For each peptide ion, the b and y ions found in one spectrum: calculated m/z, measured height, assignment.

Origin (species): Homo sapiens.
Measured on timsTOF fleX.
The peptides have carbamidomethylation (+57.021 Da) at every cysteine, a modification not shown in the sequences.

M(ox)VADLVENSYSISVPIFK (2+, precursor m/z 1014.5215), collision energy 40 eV
318.148/11% <b3>
433.175/87% <b4>
504.318/66% <y4>
546.259/100% <b5>
603.386/49% <y5>
645.328/55% <b6>
690.419/39% <y6>
803.503/93% <y7>
890.535/29% <y8>
1053.598/59% <y9>
1138.509/53% <b10>
1254.673/14% <y11>
1524.725/14% <b14>

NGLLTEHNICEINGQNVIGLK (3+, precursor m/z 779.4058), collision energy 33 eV
285.156/55% <b3>
317.218/42% <y3>
430.302/65% <y4>
499.287/10% <b5>
528.314/80% <y10++>
576.777/75% <b10++>
641.298/97% <b11++>
643.414/29% <y6>
729.393/54% <y13++>
771.472/57% <y7>
783.372/44% <b14++>
828.494/67% <y8>
847.402/54% <b15++>
879.432/48% <b8>
919.465/55% <y16++>
942.537/100% <y9>
953.957/49% <b17++>
969.989/31% <y17++>
992.516/48% <b9>
1026.531/62% <y18++>
1055.621/56% <y10>
1083.073/39% <y19++>
1281.589/57% <b11>
1344.694/33% <y12>

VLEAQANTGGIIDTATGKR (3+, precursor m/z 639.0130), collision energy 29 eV
461.283/24% <y4>
532.320/45% <y5>
544.807/73% <y11++>
633.368/57% <y6>
652.352/90% <y13++>
687.870/100% <y14++>
748.395/80% <y7>
751.900/68% <y15++>
787.418/67% <y16++>
851.940/85% <y17++>
861.479/33% <y8>
908.482/59% <y18++>
941.469/40% <b10>
974.563/33% <y9>
1031.584/43% <y10>
1054.553/21% <b11>
1088.606/36% <y11>
1189.654/31% <y12>

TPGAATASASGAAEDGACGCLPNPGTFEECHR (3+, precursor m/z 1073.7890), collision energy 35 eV
398.203/11% <b5>
472.209/91% <y3>
672.294/43% <y11++>
815.389/60% <b10>
943.448/100% <b12>
1132.484/45% <y9>

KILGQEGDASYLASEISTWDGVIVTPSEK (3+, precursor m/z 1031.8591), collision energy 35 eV
460.240/50% <y4>
561.288/62% <y5>
660.356/26% <y6>
673.851/55% <b13++>
717.367/47% <b14++>
773.440/42% <y7>
838.430/62% <b16++>
841.441/68% <b8>
872.509/25% <y8>
881.947/28% <b17++>
909.960/45% <y17++>
929.530/46% <y9>
966.502/42% <y18++>
999.511/100% <b10>
1025.510/77% <b19++>
1044.557/44% <y10>
1083.023/56% <b20++>
1111.534/8% <b21++>
1161.068/9% <b22++>
1162.574/21% <b11>
1217.610/58% <b23++>
1230.636/34% <y11>
1267.145/42% <b24++>
1317.668/53% <b25++>
1331.684/25% <y12>
1418.716/23% <y13>

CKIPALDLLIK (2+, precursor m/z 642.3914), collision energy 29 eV
289.133/38% <b2>
402.217/48% <b3>
785.513/16% <y7>
798.418/28% <b7>
882.566/83% <y8>
911.502/17% <b8>
995.650/100% <y9>
1024.586/52% <b9>
1137.670/69% <b10>

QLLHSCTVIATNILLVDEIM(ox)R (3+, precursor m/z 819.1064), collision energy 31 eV
322.154/36% <y2>
446.234/20% <y7++>
502.776/42% <y8++>
526.781/8% <b9++>
559.318/49% <y9++>
562.300/46% <b10++>
564.281/66% <y4>
612.824/55% <b11++>
666.863/47% <y11++>
669.845/91% <b12++>
679.308/51% <y5>
726.387/87% <b13++>
739.356/18% <b6>
758.924/51% <y13++>
778.376/100% <y6>
782.929/68% <b14++>
808.458/65% <y14++>
839.471/39% <b15++>
889.006/39% <b16++>
891.460/69% <y7>
939.472/44% <b8>
946.519/33% <b17++>
982.513/25% <y17++>
1004.544/39% <y8>
1011.040/58% <b18++>
1052.556/15% <b9>
1067.583/48% <b19++>
1117.629/41% <y9>
1123.593/42% <b10>
1231.672/37% <y10>

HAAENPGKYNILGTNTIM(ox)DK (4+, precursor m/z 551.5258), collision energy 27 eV
262.140/62% <y2>
409.175/89% <y3>
409.183/81% <b4>
522.259/46% <y4>
523.226/86% <b5>
541.754/60% <b10++>
598.296/100% <b11++>
620.279/29% <b6>
623.307/38% <y5>
677.300/65% <b7>
737.350/54% <y6>
805.395/66% <b8>
838.398/22% <y7>
841.418/46% <b16++>
895.419/54% <y8>
1008.503/53% <y9>
1082.501/32% <b10>

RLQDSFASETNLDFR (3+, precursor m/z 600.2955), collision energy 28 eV
383.198/100% <y6++>
437.214/49% <y3>
513.278/59% <b4>
600.310/12% <b5>
664.341/40% <y5>
747.378/88% <b6>
765.389/91% <y6>
818.416/67% <b7>
894.432/58% <y7>
905.448/32% <b8>
981.464/43% <y8>
1034.490/62% <b9>
1052.501/25% <y9>

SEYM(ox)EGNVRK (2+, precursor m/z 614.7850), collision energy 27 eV
380.145/75% <b3>
527.181/41% <b4>
573.347/100% <y5>
702.389/91% <y6>
849.425/47% <y7>
1012.488/87% <y8>

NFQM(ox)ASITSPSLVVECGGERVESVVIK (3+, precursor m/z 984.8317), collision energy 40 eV
390.177/11% <b3>
537.213/38% <b4>
608.250/24% <b5>
830.440/62% <y15++>
979.025/49% <y18++>
1022.541/46% <y19++>
1173.123/71% <y22++>
1208.641/66% <y23++>
1282.159/100% <y24++>

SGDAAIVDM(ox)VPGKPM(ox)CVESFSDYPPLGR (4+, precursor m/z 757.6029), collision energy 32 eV
260.088/87% <b3>
331.125/41% <b4>
442.277/24% <y4>
515.246/50% <b6>
539.330/66% <y5>
629.311/68% <b13++>
702.393/100% <y6>
729.341/44% <b8>
817.420/32% <y7>
876.377/37% <b9>
904.452/8% <y8>
945.426/65% <b18++>
975.445/18% <b10>
988.942/22% <b19++>
1026.979/49% <y18++>
1051.521/54% <y9>
1105.992/9% <b21++>
1163.505/55% <b22++>
1257.079/41% <y22++>
1257.614/20% <b13>

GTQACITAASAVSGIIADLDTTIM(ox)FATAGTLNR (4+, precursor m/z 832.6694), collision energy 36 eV
549.274/72% <y10++>
560.315/51% <y5>
732.400/37% <y7>
803.437/49% <y8>
913.951/100% <y17++>
950.505/64% <y9>
961.441/52% <b10>
1275.600/10% <b14>

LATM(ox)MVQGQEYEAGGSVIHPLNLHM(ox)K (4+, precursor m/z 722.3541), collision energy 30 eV
286.176/22% <b3>
431.207/23% <y3>
544.291/26% <y4>
564.252/28% <b5>
652.861/30% <y11++>
663.320/26% <b6>
681.372/35% <y12++>
709.882/100% <y13++>
745.401/75% <y14++>
771.418/11% <y6>
791.379/47% <b7>
809.922/24% <y15++>
868.471/33% <y7>
891.454/33% <y16++>
955.975/28% <y17++>
976.459/26% <b9>
1005.530/29% <y8>
1048.515/52% <y19++>
1105.502/30% <b10>
1162.079/28% <y21++>
1268.565/5% <b11>
1351.640/5% <y24++>